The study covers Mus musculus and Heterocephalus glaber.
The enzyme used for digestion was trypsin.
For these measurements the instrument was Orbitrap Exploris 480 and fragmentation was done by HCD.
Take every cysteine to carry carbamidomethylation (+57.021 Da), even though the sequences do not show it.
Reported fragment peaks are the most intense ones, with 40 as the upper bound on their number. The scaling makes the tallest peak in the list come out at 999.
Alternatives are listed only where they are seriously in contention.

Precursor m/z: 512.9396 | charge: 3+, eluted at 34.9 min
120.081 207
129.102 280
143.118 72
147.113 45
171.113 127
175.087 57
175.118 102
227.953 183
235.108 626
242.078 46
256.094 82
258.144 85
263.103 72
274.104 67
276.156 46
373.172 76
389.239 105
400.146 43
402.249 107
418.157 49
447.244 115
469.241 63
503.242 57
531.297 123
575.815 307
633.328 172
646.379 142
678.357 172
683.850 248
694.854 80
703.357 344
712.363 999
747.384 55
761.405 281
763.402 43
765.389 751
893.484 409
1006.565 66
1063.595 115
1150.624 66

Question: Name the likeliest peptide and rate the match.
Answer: IGTDSGLKSFEQVR
ID confidence: 99%

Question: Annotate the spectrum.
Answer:
| m/z | ion |
|---|---|
| 120.081 | immonium F |
| 143.118 | a2 |
| 171.113 | b2 |
| 175.118 | y1 |
| 235.108 | int. SF |
| 256.094 | int. GTD-18 |
| 258.144 | int. SGL |
| 274.104 | int. GTD |
| 373.172 | int. DSGL |
| 402.249 | y3 |
| 447.244 | y7^2 |
| 575.815 | y10^2 |
| 633.328 | y11^2 |
| 678.357 | y5 |
| 683.850 | y12^2 |
| 703.357 | y13-18^2 |
| 712.363 | y13^2 |
| 747.384 | y6-18 |
| 765.389 | y6 |
| 893.484 | y7 |
| 1006.565 | y8 |
| 1063.595 | y9 |
| 1150.624 | y10 |

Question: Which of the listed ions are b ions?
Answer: b2.

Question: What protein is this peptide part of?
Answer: Long-chain-fatty-acid--CoA ligase (ACSL1, A0A0P6J4Q9, Heterocephalus glaber), residues 641 to 654.